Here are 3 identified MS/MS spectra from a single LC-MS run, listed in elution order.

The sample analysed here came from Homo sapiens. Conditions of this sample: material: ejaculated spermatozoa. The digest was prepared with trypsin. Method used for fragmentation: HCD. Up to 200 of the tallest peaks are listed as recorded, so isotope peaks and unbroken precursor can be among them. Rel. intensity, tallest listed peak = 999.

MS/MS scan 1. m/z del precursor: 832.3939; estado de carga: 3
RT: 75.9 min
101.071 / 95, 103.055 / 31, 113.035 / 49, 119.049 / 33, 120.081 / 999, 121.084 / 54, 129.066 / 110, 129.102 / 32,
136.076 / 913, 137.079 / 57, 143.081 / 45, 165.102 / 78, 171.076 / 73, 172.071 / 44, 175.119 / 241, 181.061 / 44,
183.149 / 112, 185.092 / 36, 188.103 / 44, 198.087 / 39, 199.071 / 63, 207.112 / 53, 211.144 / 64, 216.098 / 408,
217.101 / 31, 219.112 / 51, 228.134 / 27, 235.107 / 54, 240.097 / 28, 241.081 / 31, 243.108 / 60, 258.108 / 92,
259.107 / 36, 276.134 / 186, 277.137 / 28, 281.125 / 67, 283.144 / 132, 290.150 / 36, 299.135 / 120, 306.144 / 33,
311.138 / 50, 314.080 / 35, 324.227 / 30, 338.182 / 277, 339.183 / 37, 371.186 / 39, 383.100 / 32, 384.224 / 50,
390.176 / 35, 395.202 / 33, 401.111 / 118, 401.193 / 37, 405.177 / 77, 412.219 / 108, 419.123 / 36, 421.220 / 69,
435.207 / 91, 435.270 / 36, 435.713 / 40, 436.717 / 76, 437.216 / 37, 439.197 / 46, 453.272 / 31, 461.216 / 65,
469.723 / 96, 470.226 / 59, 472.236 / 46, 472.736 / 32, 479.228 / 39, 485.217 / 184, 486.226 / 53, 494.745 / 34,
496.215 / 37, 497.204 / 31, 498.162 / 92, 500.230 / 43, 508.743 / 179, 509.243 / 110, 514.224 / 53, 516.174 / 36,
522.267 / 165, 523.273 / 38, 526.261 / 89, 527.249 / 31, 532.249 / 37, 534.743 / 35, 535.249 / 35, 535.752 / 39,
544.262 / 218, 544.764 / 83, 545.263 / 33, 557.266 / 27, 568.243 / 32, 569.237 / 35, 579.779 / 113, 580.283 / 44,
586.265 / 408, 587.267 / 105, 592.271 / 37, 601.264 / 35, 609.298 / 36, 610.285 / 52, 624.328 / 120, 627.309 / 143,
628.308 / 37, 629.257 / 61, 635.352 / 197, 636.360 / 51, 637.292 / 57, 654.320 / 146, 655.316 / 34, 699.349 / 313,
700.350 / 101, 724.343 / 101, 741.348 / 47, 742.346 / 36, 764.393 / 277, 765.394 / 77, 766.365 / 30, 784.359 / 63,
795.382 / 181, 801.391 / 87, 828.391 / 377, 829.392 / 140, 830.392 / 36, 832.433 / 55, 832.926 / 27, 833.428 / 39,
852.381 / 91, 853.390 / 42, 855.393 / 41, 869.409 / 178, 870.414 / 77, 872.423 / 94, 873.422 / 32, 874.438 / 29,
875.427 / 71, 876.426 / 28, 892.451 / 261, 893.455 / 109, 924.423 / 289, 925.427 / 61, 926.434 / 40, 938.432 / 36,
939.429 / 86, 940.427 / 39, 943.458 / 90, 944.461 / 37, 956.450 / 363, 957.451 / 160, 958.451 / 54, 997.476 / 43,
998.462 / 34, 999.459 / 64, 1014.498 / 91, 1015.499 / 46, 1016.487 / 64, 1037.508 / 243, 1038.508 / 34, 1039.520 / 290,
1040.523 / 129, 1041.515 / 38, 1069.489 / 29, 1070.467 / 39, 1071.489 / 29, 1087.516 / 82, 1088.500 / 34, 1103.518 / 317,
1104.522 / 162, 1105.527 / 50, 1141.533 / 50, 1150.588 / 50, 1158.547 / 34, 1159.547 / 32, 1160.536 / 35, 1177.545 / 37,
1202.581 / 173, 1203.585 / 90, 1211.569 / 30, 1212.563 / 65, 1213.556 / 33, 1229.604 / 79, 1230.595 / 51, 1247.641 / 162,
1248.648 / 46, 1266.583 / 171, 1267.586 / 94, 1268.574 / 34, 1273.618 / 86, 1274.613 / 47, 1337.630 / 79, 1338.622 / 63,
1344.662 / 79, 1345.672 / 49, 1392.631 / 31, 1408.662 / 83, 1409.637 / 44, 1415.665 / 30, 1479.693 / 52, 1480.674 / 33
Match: TNPSNINQFAAAYFQELTM(ox)YR
Reliability: high, 99%
Chemical formula: C111H163N29O35S
Calculated monoisotopic mass: 2494.1587 Da
Protein match: Calcium-binding tyrosine phosphorylation-regulated protein (CABYR, O75952)
Position in protein: 28-48
Measured neutral mass: 2494.160 Da
Identified fragments: 101.071 is Imm-Q; 120.081 is Imm-F; 121.084 is Imm-F M+1; 136.076 is Imm-Y; 137.079 is Imm-Y M+1; 143.081 is internal-AA; 175.119 is y1; 185.092 is internal-PS; 188.103 is a2; 198.087 is b2-H2O; 199.071 is b2-NH3; 207.112 is internal-AY-CO; 216.098 is b2; 217.101 is b2 M+1; 219.112 is internal-FA; 228.134 is internal-NI; 235.107 is internal-AY; 240.097 is internal-QE-H2O; 243.108 is internal-NQ; 258.108 is internal-QE; 276.134 is internal-QF; 277.137 is internal-QF M+1; 281.125 is internal-NPS-H2O; 283.144 is internal-YF-CO; 290.150 is internal-FAA; 299.135 is internal-NPS; 306.144 is internal-AAY; 311.138 is internal-YF; 338.182 is y2; 339.183 is y2 M+1; 390.176 is internal-NQF; 405.177 is internal-FQE; 412.219 is internal-PSNI; 421.220 is y3-CH4SO; 439.197 is internal-YFQ; 461.216 is internal-NQFA; 469.723 is y7-H2O++; 470.226 is y7-H2O++ M+1; 485.217 is y3; 486.226 is y3 M+1; 496.215 is b5-H2O; 497.204 is b5-NH3; 514.224 is b5; 522.267 is y4-CH4SO; 523.273 is y4-CH4SO M+1; 526.261 is internal-PSNIN; 568.243 is internal-YFQE; 569.237 is y4-NH3; 586.265 is y4; 587.267 is y4 M+1; 609.298 is b6-H2O; 610.285 is b6-NH3; 627.309 is b6; 628.308 is b6 M+1; 635.352 is y5-CH4SO; 636.360 is y5-CH4SO M+1; 654.320 is internal-PSNINQ; 699.349 is y5; 700.350 is y5 M+1; 741.348 is b7; 742.346 is b7 M+1; 764.393 is y6-CH4SO; 765.394 is y6-CH4SO M+1; 828.391 is y6; 829.392 is y6 M+1; 830.392 is y6 M+2; 852.381 is b8-NH3; 853.390 is b8-NH3 M+1; 869.409 is b8; 870.414 is b8 M+1; 892.451 is y7-CH4SO; 893.455 is y7-CH4SO M+1; 938.432 is y7-H2O; 939.429 is y7-NH3; 940.427 is y7-NH3 M+1; 956.450 is y7; 957.451 is y7 M+1; 958.451 is y7 M+2; 998.462 is b9-H2O; 999.459 is b9-NH3; 1016.487 is b9; 1039.520 is y8-CH4SO; 1040.523 is y8-CH4SO M+1; 1087.516 is b10; 1103.518 is y8; 1104.522 is y8 M+1; 1105.527 is y8 M+2; 1141.533 is b11-NH3; 1158.547 is b11; 1159.547 is b11 M+1; 1202.581 is y9-CH4SO; 1203.585 is y9-CH4SO M+1; 1211.569 is b12-H2O; 1212.563 is b12-NH3; 1213.556 is b12-NH3 M+1; 1266.583 is y9; 1267.586 is y9 M+1; 1273.618 is y10-CH4SO; 1274.613 is y10-CH4SO M+1; 1337.630 is y10; 1338.622 is y10 M+1; 1344.662 is y11-CH4SO; 1345.672 is y11-CH4SO M+1; 1408.662 is y11; 1479.693 is y12

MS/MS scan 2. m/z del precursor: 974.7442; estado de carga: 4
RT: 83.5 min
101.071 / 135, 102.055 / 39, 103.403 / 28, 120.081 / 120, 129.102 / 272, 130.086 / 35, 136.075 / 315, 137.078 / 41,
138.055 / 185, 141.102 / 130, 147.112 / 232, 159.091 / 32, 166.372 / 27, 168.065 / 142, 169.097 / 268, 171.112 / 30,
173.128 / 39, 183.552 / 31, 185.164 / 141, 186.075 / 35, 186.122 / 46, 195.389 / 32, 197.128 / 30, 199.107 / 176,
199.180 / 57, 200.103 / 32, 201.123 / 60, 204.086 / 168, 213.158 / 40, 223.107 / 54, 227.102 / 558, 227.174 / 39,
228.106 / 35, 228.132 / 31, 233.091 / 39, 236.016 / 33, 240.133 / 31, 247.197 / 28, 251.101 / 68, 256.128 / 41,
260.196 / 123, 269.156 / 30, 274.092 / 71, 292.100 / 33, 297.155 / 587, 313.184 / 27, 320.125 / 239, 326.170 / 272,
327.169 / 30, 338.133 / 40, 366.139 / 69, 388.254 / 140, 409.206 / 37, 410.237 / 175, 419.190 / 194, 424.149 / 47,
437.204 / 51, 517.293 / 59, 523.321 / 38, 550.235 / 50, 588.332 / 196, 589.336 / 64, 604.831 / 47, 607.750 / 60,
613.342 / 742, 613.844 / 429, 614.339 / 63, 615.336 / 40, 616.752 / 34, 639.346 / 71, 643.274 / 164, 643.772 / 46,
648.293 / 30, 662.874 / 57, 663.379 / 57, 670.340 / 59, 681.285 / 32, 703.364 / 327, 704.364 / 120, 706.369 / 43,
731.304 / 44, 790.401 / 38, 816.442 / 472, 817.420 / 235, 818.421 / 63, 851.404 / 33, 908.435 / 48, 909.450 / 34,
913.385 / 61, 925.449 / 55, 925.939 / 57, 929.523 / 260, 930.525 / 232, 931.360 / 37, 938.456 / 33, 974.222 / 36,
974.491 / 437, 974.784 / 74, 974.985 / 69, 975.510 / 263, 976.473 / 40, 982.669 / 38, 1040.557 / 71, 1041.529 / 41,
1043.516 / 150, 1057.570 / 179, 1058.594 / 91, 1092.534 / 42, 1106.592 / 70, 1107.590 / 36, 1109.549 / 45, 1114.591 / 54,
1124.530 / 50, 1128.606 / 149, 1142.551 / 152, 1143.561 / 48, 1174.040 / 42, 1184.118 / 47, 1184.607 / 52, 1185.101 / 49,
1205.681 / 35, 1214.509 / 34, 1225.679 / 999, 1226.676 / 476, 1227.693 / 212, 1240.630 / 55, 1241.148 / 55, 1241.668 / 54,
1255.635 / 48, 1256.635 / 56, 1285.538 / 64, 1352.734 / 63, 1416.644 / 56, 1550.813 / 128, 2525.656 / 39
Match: YSSVYMEAEATALLSDTSLKGQPEVPAQLLDAEGAIK
Reliability: high, 99%
Chemical formula: C171H275N41O60S
Calculated monoisotopic mass: 3894.9449 Da
Protein match: Calcium-binding tyrosine phosphorylation-regulated protein (CABYR, O75952)
Position in protein: 374-410
Measured neutral mass: 3894.948 Da
Identified fragments: 101.071 is Imm-Q; 102.055 is Imm-E; 129.102 is y1-H2O; 130.086 is y1-NH3; 136.075 is Imm-Y; 137.078 is Imm-Y M+1; 141.102 is internal-PA-CO; 147.112 is y1; 169.097 is internal-PA; 173.128 is internal-LS-CO; 186.122 is internal-KG; 197.128 is internal-VP; 199.107 is internal-PE-CO; 199.180 is internal-LL-CO; 200.103 is internal-AQ; 201.123 is internal-LS; 223.107 is a2; 227.102 is internal-PE; 227.174 is internal-LL; 228.106 is internal-PE M+1; 233.091 is b2-H2O; 251.101 is b2; 260.196 is y2; 297.155 is internal-PAQ; 313.184 is internal-AQL; 320.125 is b3-H2O; 326.170 is internal-PEV; 338.133 is b3; 388.254 is y4; 409.206 is a4; 410.237 is internal-PAQL; 419.190 is b4-H2O; 424.149 is internal-YME; 437.204 is b4; 517.293 is y5; 523.321 is internal-PAQLL; 588.332 is y6; 589.336 is y6 M+1; 604.831 is y12-NH3++; 613.342 is y12++; 613.844 is y12++ M+1; 662.874 is y13++; 663.379 is y13++ M+1; 703.364 is y7; 704.364 is y7 M+1; 731.304 is b6; 816.442 is y8; 913.385 is b8-H2O; 929.523 is y9; 930.525 is y9 M+1; 1040.557 is y10-NH3; 1057.570 is y10; 1128.606 is y11; 1184.118 is y23++; 1214.509 is b11-H2O; 1225.679 is y12; 1226.676 is y12 M+1; 1285.538 is b12-H2O; 1416.644 is b13; 1550.813 is y15

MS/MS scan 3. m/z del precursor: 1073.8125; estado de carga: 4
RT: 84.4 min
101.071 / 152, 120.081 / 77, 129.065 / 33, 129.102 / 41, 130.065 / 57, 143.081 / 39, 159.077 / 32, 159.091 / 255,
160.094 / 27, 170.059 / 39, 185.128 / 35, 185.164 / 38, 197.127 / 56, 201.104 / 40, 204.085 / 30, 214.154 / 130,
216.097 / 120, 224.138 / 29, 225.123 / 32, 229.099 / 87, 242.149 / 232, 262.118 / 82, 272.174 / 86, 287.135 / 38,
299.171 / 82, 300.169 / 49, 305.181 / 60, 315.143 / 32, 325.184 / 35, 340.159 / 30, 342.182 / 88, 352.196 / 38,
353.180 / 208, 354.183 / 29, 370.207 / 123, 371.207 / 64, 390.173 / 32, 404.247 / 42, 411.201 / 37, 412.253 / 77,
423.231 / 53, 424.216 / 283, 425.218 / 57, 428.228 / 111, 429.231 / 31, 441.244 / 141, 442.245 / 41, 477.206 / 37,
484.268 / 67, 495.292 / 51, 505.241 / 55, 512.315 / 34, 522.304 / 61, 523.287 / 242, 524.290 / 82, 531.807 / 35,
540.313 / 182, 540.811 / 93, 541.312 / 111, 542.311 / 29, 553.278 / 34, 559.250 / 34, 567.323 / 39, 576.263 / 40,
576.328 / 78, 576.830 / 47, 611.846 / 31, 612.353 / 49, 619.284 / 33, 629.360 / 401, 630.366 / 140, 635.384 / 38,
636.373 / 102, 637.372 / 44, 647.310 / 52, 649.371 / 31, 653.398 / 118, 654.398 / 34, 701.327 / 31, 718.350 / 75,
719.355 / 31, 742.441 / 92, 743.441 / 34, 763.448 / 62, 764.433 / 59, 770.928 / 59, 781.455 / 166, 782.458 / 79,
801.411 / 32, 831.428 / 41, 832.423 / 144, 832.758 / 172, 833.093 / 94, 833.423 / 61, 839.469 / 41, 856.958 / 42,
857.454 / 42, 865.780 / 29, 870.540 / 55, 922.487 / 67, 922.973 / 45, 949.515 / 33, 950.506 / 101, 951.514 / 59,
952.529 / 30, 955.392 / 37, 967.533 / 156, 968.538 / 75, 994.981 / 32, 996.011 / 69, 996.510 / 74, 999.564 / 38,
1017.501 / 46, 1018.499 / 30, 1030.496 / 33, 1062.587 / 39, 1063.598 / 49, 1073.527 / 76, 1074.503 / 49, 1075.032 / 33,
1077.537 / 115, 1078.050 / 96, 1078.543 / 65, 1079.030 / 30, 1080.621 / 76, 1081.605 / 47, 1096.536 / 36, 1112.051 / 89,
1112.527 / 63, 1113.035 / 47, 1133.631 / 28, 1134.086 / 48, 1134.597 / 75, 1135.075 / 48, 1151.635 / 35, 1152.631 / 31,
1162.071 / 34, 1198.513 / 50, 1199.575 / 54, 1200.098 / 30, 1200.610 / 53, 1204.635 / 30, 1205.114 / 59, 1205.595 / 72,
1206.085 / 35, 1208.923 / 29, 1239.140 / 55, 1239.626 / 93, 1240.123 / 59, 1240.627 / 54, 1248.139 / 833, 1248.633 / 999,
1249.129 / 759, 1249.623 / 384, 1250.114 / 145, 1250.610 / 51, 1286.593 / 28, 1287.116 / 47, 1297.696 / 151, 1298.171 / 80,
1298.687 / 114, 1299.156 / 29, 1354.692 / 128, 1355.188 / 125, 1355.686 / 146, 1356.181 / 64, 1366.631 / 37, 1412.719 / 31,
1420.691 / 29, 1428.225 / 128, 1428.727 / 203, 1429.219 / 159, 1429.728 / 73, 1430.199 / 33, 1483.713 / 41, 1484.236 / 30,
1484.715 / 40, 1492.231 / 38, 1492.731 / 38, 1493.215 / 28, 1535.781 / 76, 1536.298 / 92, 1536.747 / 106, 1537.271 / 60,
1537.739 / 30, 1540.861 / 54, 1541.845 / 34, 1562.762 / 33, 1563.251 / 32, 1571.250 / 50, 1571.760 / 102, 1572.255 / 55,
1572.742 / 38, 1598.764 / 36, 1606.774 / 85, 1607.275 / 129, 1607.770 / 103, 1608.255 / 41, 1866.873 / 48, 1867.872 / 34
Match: QLQAVLQWIAASQFNVPMLYFMGDKDGQLEKLPQVSAK
Reliability: high, 99%
Chemical formula: C196H307N49O55S2
Calculated monoisotopic mass: 4291.2174 Da
Protein match: A-kinase anchor protein 4 (AKAP4, Q5JQC9)
Position in protein: 773-810
Measured neutral mass: 4291.221 Da
Identified fragments: 101.071 is a1; 120.081 is Imm-F; 129.102 is y1-H2O; 143.081 is internal-AA; 159.077 is internal-AS; 159.091 is Imm-W; 160.094 is Imm-W M+1; 185.128 is internal-IA; 197.127 is internal-VP; 201.104 is internal-PM-CO; 214.154 is a2; 216.097 is internal-SQ; 224.138 is b2-H2O; 225.123 is b2-NH3; 229.099 is internal-PM; 242.149 is b2; 262.118 is internal-FN; 272.174 is internal-WI-CO; 287.135 is internal-ASQ; 299.171 is internal-QAV; 300.169 is internal-WI; 305.181 is y3; 315.143 is internal-QW; 325.184 is internal-PQV; 342.182 is internal-PML; 352.196 is b3-H2O; 353.180 is b3-NH3; 354.183 is b3-NH3 M+1; 370.207 is b3; 371.207 is internal-WIA; 390.173 is internal-QFN; 404.247 is y4; 412.253 is internal-LQAV; 423.231 is b4-H2O; 424.216 is b4-NH3; 425.218 is b4-NH3 M+1; 428.228 is internal-LQW; 429.231 is internal-LQW M+1; 441.244 is b4; 442.245 is internal-WIAA; 477.206 is internal-SQFN; 512.315 is a5; 522.304 is b5-H2O; 523.287 is b5-NH3; 524.290 is b5-NH3 M+1; 540.313 is b5; 541.312 is internal-LQWI; 542.311 is internal-LQWI M+1; 612.353 is y11-NH3++; 629.360 is y6; 630.366 is y6 M+1; 635.384 is b6-H2O; 636.373 is b6-NH3; 637.372 is b6-NH3 M+1; 649.371 is y12++; 653.398 is b6; 654.398 is b6 M+1; 742.441 is y7; 743.441 is y7 M+1; 763.448 is b7-H2O; 764.433 is b7-NH3; 770.928 is y14++; 781.455 is b7; 782.458 is b7 M+1; 832.423 is y22+++; 832.758 is y22+++ M+1; 833.093 is y22+++ M+2; 833.423 is y22+++ M+3; 856.958 is y16++; 857.454 is y16++ M+1; 870.540 is y8; 922.487 is y17++; 949.515 is b8-H2O; 950.506 is b8-NH3; 951.514 is b8-NH3 M+1; 967.533 is b8; 968.538 is b8 M+1; 996.011 is y18++; 996.510 is y18++ M+1; 999.564 is y9; 1063.598 is b9-NH3; 1077.537 is y19++; 1080.621 is b9; 1133.631 is b10-H2O; 1134.086 is y20++; 1134.597 is y20++ M+1; 1151.635 is b10; 1152.631 is b10 M+1; 1239.140 is y22-H2O++; 1239.626 is y22-NH3++; 1240.123 is y22-NH3++ M+1; 1240.627 is y22-NH3++ M+2; 1248.139 is y22++; 1248.633 is y22++ M+1; 1249.129 is y22++ M+2; 1249.623 is y22++ M+3; 1354.692 is y24++; 1355.188 is y24++ M+1; 1355.686 is y24++ M+2; 1356.181 is y24++ M+3; 1428.225 is y25++; 1428.727 is y25++ M+1; 1429.219 is y25++ M+2; 1429.728 is y25++ M+3; 1492.231 is y26++; 1492.731 is y26++ M+1; 1535.781 is y27++; 1540.861 is y14; 1562.762 is y28-NH3++; 1563.251 is y28-NH3++ M+1